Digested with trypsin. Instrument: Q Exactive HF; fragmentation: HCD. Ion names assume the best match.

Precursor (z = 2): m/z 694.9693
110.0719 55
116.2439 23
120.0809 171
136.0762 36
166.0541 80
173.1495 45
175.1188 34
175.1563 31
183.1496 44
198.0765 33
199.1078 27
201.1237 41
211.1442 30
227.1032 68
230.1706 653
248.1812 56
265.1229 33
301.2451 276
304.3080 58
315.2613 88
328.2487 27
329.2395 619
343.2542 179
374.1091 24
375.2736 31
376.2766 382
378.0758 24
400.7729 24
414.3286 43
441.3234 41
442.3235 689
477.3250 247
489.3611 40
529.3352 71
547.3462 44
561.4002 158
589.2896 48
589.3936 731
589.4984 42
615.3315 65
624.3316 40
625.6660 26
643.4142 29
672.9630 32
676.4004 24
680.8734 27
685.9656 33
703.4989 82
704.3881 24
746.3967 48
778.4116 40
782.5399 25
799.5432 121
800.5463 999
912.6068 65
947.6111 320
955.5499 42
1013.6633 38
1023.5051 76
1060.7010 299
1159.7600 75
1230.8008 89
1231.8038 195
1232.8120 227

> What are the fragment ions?
y1 +K(tmt) at 376.28, y2 +T at 477.33, y4 +LL at 703.50, y5 +P at 800.55, y5++ at 400.77, y6 +F at 947.61, y7 +L at 1060.70, b1 +(tmt)-V at 329.24, b2 +L at 442.32, b3 +F at 589.39, b6 +PLL at 912.61, b7 +T at 1013.66, y5-H2O at 782.54, a1 at 301.25, a2 at 414.33, a3 at 561.40, prec-H2O++ at 685.97, PL-CO internal at 183.15, PL internal at 211.14, imm. F at 120.08, tag ion at 230.17

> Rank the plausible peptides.
(tmt)-VLFPLLTK(tmt)
Match confidence: high, 99%
Alternatives: none

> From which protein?
Golgi brefeldin A resistant guanine nucleotide exchange factor 1 (Gbf1, F1M8X9), residues 1595 to 1602.

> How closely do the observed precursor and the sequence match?
With a calculated m/z of 694.9677, the error comes to +2.3 ppm.

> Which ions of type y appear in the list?
y1, y2, y4, y5, y6 and y7.